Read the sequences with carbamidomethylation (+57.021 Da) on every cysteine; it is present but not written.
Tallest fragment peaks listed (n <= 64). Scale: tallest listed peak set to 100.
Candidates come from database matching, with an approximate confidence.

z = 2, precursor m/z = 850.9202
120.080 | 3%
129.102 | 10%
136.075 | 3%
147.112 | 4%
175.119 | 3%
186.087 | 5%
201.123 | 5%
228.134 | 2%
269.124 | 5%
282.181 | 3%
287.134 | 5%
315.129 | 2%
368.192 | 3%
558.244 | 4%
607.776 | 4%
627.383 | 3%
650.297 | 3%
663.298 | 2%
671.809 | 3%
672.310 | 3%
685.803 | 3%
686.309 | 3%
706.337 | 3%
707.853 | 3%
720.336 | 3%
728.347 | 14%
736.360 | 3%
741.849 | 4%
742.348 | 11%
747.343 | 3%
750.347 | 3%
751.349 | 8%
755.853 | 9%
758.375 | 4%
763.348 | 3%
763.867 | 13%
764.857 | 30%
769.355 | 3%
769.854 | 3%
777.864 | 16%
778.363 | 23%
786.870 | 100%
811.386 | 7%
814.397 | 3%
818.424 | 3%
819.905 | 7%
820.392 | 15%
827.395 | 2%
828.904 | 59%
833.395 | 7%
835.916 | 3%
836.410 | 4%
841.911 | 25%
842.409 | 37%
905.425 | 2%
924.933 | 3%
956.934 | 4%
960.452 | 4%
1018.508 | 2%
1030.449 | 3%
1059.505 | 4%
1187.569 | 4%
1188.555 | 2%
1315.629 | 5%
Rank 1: unidentified
Measured neutral mass: 1699.826 Da

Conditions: The sample originates from Mus musculus. The study examines brain proteome changes in a creatine transporter (Slc6a8) knockout mouse model of creatine transporter deficiency and the effect of intranasal dodecyl creatine ester treatment. Label-free proteomics was done on cortex, hippocampus, cerebellum, brain stem and muscle from wild-type, vehicle-treated knockout and treated knockout mice (8 per group). This run set holds vehicle-treated knockout and wild-type mice. Cleaved with trypsin. The instrument was Q Exactive HF, and the fragmentation method was HCD.